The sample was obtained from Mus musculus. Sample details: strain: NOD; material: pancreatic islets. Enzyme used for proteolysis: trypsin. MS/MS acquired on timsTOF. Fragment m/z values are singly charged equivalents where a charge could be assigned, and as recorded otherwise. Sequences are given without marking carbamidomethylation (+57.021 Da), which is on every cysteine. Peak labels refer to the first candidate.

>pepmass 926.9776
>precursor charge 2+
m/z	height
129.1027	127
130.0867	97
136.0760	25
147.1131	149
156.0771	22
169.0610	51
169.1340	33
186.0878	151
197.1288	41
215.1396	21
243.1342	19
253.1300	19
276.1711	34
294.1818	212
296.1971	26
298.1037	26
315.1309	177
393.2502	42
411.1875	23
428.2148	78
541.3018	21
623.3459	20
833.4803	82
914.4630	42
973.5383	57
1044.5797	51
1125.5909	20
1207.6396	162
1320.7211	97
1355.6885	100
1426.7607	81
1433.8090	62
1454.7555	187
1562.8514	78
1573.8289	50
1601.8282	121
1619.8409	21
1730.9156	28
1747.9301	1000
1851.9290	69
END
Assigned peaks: 147.1131 -> y1 +K, 294.1818 -> y2 +F, 186.0878 -> b2 +AN, 315.1309 -> b3 +E, 428.2148 -> b4 +L, 541.3018 -> b5 +L, 129.1027 -> y1-H2O, 130.0867 -> y1-NH3, 276.1711 -> y2-H2O, 169.0610 -> b2-NH3, 298.1037 -> b3-NH3, 411.1875 -> b4-NH3
Proposed peptide: ANELLQVIDSSM(+15.99)KNFK
Est. probability: 0.90
Competing matches: none close
Mods: oxidation on M12; Monoisotopic mass: 1851.9400 Da; Share of listed intensity explained: 31%; Bond coverage: 6 of 15; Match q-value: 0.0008; Precursor neutral mass: 1851.941 Da; Order taken from the database: A1-N2, Q6-N14